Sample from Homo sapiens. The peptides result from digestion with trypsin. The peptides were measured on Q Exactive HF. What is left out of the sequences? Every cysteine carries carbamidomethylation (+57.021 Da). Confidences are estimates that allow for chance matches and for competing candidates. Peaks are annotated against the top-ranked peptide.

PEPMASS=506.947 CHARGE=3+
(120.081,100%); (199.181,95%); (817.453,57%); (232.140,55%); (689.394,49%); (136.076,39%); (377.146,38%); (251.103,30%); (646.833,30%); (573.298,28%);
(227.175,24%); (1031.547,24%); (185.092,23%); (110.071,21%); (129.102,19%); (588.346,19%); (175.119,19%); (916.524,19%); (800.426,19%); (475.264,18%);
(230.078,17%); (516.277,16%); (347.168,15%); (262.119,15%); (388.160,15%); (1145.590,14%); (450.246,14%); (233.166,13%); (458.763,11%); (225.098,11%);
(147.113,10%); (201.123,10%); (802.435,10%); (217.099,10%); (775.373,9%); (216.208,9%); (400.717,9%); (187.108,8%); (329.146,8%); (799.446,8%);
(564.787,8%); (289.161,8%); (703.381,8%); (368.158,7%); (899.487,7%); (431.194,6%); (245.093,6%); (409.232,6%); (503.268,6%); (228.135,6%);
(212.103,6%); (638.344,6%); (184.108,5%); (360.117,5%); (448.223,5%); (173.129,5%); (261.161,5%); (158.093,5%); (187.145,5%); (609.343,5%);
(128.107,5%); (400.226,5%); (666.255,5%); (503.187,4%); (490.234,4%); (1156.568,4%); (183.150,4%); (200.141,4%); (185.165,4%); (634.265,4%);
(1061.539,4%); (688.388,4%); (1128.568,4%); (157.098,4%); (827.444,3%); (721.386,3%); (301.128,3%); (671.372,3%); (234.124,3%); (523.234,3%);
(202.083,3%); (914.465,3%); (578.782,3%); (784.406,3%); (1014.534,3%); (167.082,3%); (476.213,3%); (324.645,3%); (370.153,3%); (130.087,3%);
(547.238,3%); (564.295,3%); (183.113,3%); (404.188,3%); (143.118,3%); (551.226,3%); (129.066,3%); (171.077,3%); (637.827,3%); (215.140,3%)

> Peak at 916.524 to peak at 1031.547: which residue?
Observed difference: 115.023. Matching residue: aspartate (D). Residue mass: 115.027.

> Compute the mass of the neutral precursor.
The calculation (m/z − 1.00728) × 3 returns 1517.819 Da.

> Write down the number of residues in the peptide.
A total of 13 residues.

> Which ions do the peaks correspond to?
F immonium = 120.081 | y1-NH3 = 158.093 | y1 = 175.119 | internal TL-CO = 187.145 | a2 = 199.181 | internal VQ-CO = 200.141 | internal ND-CO = 202.083 | internal TL = 215.140 | b2 = 227.175 | internal VQ = 228.135 | internal ND = 230.078 | y2 = 232.140 | internal LF-CO = 233.166 | internal FN-CO = 234.124 | internal LF = 261.161 | internal FN = 262.119 | internal NDV = 329.146 | y3 = 347.168 | internal FND = 377.146 | y7-H2O^2+ = 400.226 | y7-NH3^2+ = 400.717 | y7^2+ = 409.232 | y8-NH3^2+ = 450.246 | y8^2+ = 458.763 | y4 = 475.264 | internal FNDV = 476.213 | y9^2+ = 516.277 | y10-H2O^2+ = 564.295 | y10-NH3^2+ = 564.787 | y10^2+ = 573.298 | y5 = 588.346 | y11-H2O^2+ = 637.827 | y11^2+ = 646.833 | y6 = 689.394 | y12^2+ = 703.381 | y7-H2O = 799.446 | y7-NH3 = 800.426 | y7 = 817.453 | y8-NH3 = 899.487 | b8-NH3 = 914.465 | y8 = 916.524 | y9 = 1031.547 | y10-NH3 = 1128.568 | y10 = 1145.590

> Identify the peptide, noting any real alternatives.
1) LLFNDVQTLKDGR | almost certain

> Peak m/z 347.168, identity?
For m/z 347.168, the assignment is y3: the last 3 residues (DGR), charge 1+.

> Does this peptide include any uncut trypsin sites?
The enzyme failed to cut after K10, giving a count of 1.

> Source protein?
Plectin (PLEC, Q15149), residues 588 to 600.

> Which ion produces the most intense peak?
m/z 120.081 is assigned as F immonium, that is, the immonium ion of phenylalanine.